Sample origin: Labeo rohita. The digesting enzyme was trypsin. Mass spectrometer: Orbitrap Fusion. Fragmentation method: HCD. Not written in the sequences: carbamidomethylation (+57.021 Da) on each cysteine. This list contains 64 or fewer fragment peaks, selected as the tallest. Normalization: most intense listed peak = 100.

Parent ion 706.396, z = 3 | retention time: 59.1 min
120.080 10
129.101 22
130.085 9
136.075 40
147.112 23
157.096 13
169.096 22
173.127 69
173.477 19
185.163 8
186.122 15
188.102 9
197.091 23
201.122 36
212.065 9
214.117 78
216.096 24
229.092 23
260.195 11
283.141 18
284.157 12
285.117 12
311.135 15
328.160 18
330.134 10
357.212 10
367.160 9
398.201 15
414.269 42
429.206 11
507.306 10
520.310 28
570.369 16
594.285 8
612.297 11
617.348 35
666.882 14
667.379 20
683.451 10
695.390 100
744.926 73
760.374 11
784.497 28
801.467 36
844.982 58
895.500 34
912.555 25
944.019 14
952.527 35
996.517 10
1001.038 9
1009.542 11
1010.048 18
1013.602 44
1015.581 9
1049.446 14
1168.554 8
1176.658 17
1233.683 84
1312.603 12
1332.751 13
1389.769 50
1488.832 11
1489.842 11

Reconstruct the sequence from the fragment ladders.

Neutral precursor mass: 2116.166 Da, from m/z 706.396 at charge 3+.

Reading the y ions from the C-terminus, with water plus a proton (19.018) as the start:
y1 147.112: +128.094 = K
y2 260.195: +113.083 = L/I
y4 414.269: +154.074 = perhaps G + P (order unknown)
y5 570.369: +156.100 = R
y6 683.451: +113.082 = L/I
y7 784.497: +101.046 = T
y8 912.555: +128.058 = Q
y9 1013.602: +101.047 = T
y10 1176.658: +163.056 = Y
y11 1233.683: +57.025 = G
y12 1332.751: +99.068 = V
y13 1389.769: +57.018 = G
y14 1488.832: +99.063 = V
From the last y ion to the intact peptide (MH+): 628.34 = a gap, not read here

Start at 1.007 (a proton) and follow the b series from the N-terminus:
b2 214.117: +213.110 = perhaps G + R, or N + V (order unknown)
b3 328.160: +114.043 = N
b4 429.206: +101.046 = T

Joining the ladders at b 429.206 and y 1488.832: 200.14 = a gap, not read here

The steps fix [gap 213.110]NT[gap 200.14]VGVGYTQTLR[gap 154.074]LK, where a mass stands for residues that they leave open. Leu and Ile weigh the same, so both are written L.

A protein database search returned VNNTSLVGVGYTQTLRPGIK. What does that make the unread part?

The gap of 213.110 is VN, calculated 213.111.
The gap of 200.14 is SL, calculated 200.116.
The gap of 154.074 is PG, calculated 154.074.
Total: 2116.164 Da calculated, 2116.166 Da from the precursor.

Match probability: 99%
Explained peaks:
- 129.101: y1-H2O
- 130.085: y1-NH3
- 136.075: Imm-Y
- 147.112: y1
- 173.127: int. SL-CO
- 186.122: a2
- 188.102: int. NT-CO
- 197.091: b2-NH3
- 201.122: int. SL
- 214.117: b2
- 216.096: int. NT
- 229.092: int. NN
- 260.195: y2
- 311.135: b3-NH3
- 328.160: b3
- 357.212: int. SLVG
- 414.269: y4
- 429.206: b4
- 507.306: y9++
- 570.369: y5
- 612.297: b6-NH3
- 617.348: y11++
- 666.882: y12++
- 683.451: y6
- 695.390: y13++
- 744.926: y14++
- 784.497: y7
- 801.467: y15++
- 844.982: y16++
- 895.500: y17++
- 912.555: y8
- 944.019: y18-NH3++
- 952.527: y18++
- 1001.038: y19-NH3++
- 1009.542: y19++
- 1010.048: y19++ isotope
- 1013.602: y9
- 1176.658: y10
- 1233.683: y11
- 1332.751: y12
- 1389.769: y13
- 1488.832: y14
- 1489.842: y14 isotope
Probable second peptide in the scan: VGSGDTNNFPYLK, 2+, precursor 706.35. Ions: b2 157.096, y4 520.310, y5 667.379, y10 1168.554, y12 1312.603